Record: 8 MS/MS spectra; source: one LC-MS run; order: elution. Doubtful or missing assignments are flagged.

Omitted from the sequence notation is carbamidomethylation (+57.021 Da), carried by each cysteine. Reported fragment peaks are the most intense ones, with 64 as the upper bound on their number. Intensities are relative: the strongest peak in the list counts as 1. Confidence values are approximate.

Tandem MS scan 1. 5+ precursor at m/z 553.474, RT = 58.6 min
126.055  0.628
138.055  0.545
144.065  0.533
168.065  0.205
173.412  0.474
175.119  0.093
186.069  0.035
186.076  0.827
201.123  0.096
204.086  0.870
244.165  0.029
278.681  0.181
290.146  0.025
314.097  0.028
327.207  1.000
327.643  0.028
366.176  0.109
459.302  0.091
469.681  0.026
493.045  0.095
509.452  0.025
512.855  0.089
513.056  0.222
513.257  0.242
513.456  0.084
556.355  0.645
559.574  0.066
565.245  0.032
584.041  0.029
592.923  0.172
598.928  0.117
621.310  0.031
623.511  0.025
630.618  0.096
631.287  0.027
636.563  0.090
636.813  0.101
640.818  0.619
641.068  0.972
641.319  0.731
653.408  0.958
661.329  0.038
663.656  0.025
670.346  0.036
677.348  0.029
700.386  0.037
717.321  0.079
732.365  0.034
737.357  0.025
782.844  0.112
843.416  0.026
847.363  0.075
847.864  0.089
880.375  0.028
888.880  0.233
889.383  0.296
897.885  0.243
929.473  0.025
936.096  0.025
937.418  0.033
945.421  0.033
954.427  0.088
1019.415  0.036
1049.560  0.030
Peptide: DLHHSNGEEKAQSMETLPPGKVR plus O-linked sugar of composition HexNAc1 (+203.079 Da), site not determined [90%]
Fragment annotation: {"138.055": "ox HexNAc fragment", "144.065": "ox HexNAc fragment", "168.065": "ox HexNAc-2H2O", "175.119": "y1", "186.076": "ox HexNAc-H2O", "201.123": "a2", "204.086": "ox HexNAc", "278.681": "y5 2+", "327.207": "y6 2+", "366.176": "b3", "459.302": "y4", "512.855": "Y0 5+", "513.056": "Y0 5+ isotope", "513.257": "Y0 5+ 2nd isotope", "513.456": "Y0 5+ 3rd isotope", "556.355": "y5", "565.245": "b15 3+", "598.928": "b16 3+", "640.818": "Y0 4+", "641.068": "Y0 4+ isotope", "641.319": "Y0 4+ 2nd isotope", "653.408": "y6", "717.321": "b13 2+", "732.365": "y20 3+", "782.844": "b14 2+", "847.363": "b15 2+", "847.864": "b15 2+ isotope", "888.880": "b16-H2O 2+", "889.383": "b16-H2O 2+ isotope", "897.885": "b16 2+", "945.421": "b17-H2O 2+", "954.427": "b17 2+", "1019.415": "b9"}

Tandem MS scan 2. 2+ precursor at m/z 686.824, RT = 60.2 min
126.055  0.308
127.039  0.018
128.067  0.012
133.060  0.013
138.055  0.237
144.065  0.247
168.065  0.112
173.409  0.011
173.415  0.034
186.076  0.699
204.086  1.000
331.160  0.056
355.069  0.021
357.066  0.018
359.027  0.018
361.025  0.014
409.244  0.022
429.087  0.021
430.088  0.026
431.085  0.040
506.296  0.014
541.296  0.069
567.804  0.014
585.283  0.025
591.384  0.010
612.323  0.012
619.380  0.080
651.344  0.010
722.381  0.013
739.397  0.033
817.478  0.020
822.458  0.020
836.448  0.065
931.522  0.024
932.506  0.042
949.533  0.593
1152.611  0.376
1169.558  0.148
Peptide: unassigned

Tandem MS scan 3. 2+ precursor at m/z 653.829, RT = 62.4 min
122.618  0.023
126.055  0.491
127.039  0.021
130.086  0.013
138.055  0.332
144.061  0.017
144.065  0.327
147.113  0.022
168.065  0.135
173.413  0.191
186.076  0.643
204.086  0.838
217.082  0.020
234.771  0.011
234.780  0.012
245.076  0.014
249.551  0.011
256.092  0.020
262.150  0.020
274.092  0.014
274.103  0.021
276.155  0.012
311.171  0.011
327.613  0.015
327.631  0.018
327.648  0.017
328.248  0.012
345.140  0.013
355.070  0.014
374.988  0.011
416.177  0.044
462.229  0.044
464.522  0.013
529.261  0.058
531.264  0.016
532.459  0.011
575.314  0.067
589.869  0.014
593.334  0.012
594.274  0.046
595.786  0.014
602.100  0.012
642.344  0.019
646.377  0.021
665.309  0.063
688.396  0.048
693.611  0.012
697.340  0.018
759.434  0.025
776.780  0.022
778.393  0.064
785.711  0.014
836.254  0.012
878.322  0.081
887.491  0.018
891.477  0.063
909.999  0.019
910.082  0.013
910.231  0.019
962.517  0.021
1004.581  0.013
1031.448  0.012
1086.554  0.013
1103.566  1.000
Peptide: DTGAALLAESR with O-linked sugar of composition HexNAc1 (+203.079 Da); the site is not settled [90%]
Fragment annotation: {"138.055": "ox HexNAc fragment", "144.065": "ox HexNAc fragment", "168.065": "ox HexNAc-2H2O", "186.076": "ox HexNAc-H2O", "204.086": "ox HexNAc", "217.082": "b2", "256.092": "b3-H2O", "262.150": "y2", "274.103": "b3", "345.140": "b4", "416.177": "b5", "462.229": "y4", "529.261": "b6", "575.314": "y5", "642.344": "b7", "688.396": "y6", "759.434": "y7", "887.491": "y9", "1103.566": "Y0"}

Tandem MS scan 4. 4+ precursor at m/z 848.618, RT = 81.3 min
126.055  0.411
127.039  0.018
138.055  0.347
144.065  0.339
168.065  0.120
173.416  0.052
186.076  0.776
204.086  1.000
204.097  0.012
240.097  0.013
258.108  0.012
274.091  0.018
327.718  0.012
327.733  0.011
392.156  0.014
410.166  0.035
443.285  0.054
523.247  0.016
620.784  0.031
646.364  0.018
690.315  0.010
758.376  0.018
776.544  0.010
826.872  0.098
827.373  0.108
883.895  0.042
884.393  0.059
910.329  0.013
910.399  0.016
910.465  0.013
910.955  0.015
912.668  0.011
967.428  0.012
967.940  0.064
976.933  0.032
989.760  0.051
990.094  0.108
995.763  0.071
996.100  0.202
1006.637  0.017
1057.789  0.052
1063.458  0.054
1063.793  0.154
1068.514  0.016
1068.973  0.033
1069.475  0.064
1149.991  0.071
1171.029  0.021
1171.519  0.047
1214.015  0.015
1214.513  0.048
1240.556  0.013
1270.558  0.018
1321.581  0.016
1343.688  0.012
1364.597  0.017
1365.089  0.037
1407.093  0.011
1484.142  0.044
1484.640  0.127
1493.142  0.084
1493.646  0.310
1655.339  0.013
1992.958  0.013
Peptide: none found

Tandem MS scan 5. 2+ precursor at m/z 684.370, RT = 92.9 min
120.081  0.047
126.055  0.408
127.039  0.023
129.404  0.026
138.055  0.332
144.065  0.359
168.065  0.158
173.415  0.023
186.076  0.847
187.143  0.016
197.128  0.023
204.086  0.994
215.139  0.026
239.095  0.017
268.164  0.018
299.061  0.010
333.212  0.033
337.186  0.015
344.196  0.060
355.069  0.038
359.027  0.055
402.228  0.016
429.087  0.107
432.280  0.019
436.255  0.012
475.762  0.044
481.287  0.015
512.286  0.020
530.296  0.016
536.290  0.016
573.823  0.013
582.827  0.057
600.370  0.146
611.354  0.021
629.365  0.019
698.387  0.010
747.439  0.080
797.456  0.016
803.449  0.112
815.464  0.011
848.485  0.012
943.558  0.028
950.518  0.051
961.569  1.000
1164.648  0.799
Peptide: LTFPAVSVK with O-linked sugar of composition HexNAc2 (+406.159 Da); the site is not settled [90%]
Fragment annotation: {"120.081": "immonium F", "138.055": "ox HexNAc fragment", "144.065": "ox HexNAc fragment", "168.065": "ox HexNAc-2H2O", "186.076": "ox HexNAc-H2O", "187.143": "a2", "197.128": "b2-H2O", "204.086": "ox HexNAc", "215.139": "b2", "268.164": "internal PAV", "333.212": "y3", "344.196": "b3-H2O", "432.280": "y4", "481.287": "Y0 2+", "512.286": "b5-H2O", "530.296": "b5", "582.827": "Y1 2+", "600.370": "y6", "611.354": "b6-H2O", "629.365": "b6", "698.387": "b7-H2O", "747.439": "y7", "797.456": "b8-H2O", "815.464": "b8", "848.485": "y8", "961.569": "Y0", "1164.648": "Y1"}

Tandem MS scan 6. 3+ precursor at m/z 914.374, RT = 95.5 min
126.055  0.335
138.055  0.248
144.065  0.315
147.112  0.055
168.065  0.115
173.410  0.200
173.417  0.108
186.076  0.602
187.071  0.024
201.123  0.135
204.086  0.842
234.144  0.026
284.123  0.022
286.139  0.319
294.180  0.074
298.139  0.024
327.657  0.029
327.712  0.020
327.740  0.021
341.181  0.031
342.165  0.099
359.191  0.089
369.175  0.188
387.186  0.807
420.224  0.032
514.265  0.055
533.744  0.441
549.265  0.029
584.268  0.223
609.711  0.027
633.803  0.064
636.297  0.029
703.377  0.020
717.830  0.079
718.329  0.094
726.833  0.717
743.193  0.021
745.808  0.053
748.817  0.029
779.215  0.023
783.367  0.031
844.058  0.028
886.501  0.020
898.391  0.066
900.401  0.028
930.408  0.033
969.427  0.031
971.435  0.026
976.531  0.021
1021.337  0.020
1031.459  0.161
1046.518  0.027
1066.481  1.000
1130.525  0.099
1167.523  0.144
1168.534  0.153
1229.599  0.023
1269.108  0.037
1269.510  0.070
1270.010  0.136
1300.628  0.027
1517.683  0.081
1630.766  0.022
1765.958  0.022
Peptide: DCSDDADEIGCAVVTCQQGYFK plus O-linked sugar of composition HexNAc1 (+203.079 Da), site not determined [90%]
Fragment annotation: {"138.055": "ox HexNAc fragment", "144.065": "ox HexNAc fragment", "147.112": "y1", "168.065": "ox HexNAc-2H2O", "186.076": "ox HexNAc-H2O", "204.086": "ox HexNAc", "294.180": "y2", "514.265": "y4", "779.215": "b7", "930.408": "y7", "1021.337": "b9", "1031.459": "y8", "1130.525": "y9", "1229.599": "y10", "1269.510": "Y0 2+", "1270.010": "Y0 2+ isotope", "1300.628": "y11", "1517.683": "y13", "1630.766": "y14"}

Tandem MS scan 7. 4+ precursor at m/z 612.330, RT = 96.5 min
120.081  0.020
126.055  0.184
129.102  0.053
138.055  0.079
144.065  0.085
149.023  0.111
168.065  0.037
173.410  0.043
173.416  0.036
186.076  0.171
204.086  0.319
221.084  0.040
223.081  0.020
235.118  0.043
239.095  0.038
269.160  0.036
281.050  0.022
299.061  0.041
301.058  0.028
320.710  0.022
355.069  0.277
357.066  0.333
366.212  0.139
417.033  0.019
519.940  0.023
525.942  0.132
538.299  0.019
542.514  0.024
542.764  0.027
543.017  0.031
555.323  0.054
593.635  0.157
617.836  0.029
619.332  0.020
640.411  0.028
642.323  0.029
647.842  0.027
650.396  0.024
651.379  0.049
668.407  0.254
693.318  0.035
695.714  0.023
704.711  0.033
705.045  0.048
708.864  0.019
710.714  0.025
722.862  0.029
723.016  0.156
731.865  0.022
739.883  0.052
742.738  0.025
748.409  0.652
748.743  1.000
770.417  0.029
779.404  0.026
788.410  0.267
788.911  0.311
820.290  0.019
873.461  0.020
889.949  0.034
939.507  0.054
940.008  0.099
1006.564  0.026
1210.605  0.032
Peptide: KLQQGIPPS[+203.0794]GPAGELKFEPHI [90%]
Fragment annotation: {"120.081": "immonium F", "138.055": "ox HexNAc fragment", "144.065": "ox HexNAc fragment", "168.065": "ox HexNAc-2H2O", "186.076": "ox HexNAc-H2O", "204.086": "ox HexNAc", "235.118": "internal PH", "269.160": "y2", "366.212": "y3", "525.942": "y15 3+", "538.299": "b5-NH3", "555.323": "b5", "619.332": "y11 2+", "640.411": "a6", "642.323": "y5", "647.842": "y12 2+", "650.396": "b6-H2O", "651.379": "b6-NH3", "668.407": "b6", "704.711": "b20 3+", "705.045": "b20 3+ isotope", "739.883": "y14 2+", "748.409": "Y0 3+", "748.743": "Y0 3+ isotope", "770.417": "y6", "779.404": "y15-H2O 2+", "788.410": "y15 2+", "788.911": "y15 2+ isotope", "873.461": "y17 2+", "939.507": "b18 2+", "940.008": "b18 2+ isotope", "1006.564": "b10"}

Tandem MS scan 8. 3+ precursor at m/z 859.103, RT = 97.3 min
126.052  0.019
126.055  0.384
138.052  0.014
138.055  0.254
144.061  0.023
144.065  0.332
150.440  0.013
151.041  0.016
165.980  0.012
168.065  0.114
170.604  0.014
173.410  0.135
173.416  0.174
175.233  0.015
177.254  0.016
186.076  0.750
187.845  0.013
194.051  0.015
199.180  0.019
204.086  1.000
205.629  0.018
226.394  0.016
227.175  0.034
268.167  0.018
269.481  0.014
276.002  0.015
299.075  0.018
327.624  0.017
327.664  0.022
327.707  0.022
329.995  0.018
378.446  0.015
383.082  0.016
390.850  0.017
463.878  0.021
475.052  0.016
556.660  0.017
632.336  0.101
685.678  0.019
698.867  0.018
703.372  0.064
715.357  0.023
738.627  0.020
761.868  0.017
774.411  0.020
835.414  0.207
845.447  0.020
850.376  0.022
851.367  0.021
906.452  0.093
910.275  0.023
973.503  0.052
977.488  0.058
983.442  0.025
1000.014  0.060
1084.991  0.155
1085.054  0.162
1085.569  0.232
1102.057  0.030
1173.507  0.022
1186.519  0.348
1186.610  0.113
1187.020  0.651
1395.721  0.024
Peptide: unknown

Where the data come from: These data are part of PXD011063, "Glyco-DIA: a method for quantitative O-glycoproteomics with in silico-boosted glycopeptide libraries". Sample source (organism): Homo sapiens. Protein cleavage by trypsin. Setup: Orbitrap Fusion, HCD.